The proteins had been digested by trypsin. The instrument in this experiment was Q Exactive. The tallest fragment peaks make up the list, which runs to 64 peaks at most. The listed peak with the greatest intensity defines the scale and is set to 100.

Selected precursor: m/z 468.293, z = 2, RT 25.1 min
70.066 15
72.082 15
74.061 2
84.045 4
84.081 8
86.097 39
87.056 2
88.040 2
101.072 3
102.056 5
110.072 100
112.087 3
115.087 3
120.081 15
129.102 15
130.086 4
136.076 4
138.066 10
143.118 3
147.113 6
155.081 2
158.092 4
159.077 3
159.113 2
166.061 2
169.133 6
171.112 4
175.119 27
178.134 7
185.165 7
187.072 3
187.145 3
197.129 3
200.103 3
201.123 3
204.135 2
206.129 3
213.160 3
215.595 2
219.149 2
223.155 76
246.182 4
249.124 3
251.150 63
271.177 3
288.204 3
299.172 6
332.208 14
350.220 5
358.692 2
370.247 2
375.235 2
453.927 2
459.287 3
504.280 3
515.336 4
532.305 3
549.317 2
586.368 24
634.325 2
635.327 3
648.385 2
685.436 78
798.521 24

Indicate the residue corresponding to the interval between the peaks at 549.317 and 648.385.
The spacing of 99.068 matches valine (V), whose residue mass is 99.068.

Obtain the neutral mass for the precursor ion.
934.571 Da, the result of (m/z minus 1.00728) times 2.

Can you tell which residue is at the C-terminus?
Arginine (R).

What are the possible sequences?
1. HLVAQVLR	very strong

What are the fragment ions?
[(110.072, "immonium H"), (685.436, "y6"), (223.155, "a2"), (251.150, "b2"), (86.097, "immonium L/I"), (175.119, "y1"), (798.521, "y7"), (586.368, "y5"), (72.082, "immonium V"), (332.208, "b3-H2O"), (185.165, "int(LV-CO)"), (299.172, "int(VAQ)"), (350.220, "b3"), (158.092, "y1-NH3"), (515.336, "y4"), (84.045, "immonium Q-NH3"), (171.112, "int(VA)"), (213.160, "int(LV)"), (288.204, "y2"), (112.087, "immonium R-NH3"), (143.118, "int(VA-CO)"), (200.103, "int(AQ)"), (459.287, "parent-H2O^2"), (101.072, "immonium Q"), (271.177, "y2-NH3"), (549.317, "b5"), (648.385, "b6"), (370.247, "y3-NH3")]

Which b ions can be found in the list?
b2, b3, b5 and b6.

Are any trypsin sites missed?
Missed cleavages: none.